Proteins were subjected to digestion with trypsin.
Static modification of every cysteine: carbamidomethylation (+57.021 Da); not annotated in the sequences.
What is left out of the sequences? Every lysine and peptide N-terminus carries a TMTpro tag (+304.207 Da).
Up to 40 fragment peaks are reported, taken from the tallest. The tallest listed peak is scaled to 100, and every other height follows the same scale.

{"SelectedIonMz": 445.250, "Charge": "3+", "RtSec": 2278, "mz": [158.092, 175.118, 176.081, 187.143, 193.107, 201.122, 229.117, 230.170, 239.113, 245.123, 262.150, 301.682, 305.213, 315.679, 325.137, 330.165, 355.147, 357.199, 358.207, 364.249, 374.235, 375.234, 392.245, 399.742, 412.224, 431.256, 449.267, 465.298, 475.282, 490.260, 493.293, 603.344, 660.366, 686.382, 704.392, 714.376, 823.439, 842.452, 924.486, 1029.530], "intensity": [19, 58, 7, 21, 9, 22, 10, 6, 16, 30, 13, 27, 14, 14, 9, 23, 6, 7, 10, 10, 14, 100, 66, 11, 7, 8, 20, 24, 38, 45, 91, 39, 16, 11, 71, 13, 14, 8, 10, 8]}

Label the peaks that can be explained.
{"y1": 175.118, "y2": 262.150, "y3": 375.234, "y4": 490.260, "y5": 603.344, "y6": 704.392, "b1": 392.245, "b2": 493.293, "b3 2+": 315.679, "y1-NH3": 158.092, "y2-NH3": 245.123, "y3-NH3": 358.207, "y6-H2O": 686.382, "y7-H2O": 823.439, "y7-H2O 2+": 412.224, "y8-H2O": 924.486, "b2-H2O": 475.282, "b4-H2O 2+": 357.199, "a1": 364.249, "a2": 465.298, "int LS": 201.122, "int LD": 229.117, "int TH": 239.113, "int TLD": 330.165, "cleaved tag": 305.213}

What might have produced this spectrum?
STHTLDLSR
Chance of being right: 99%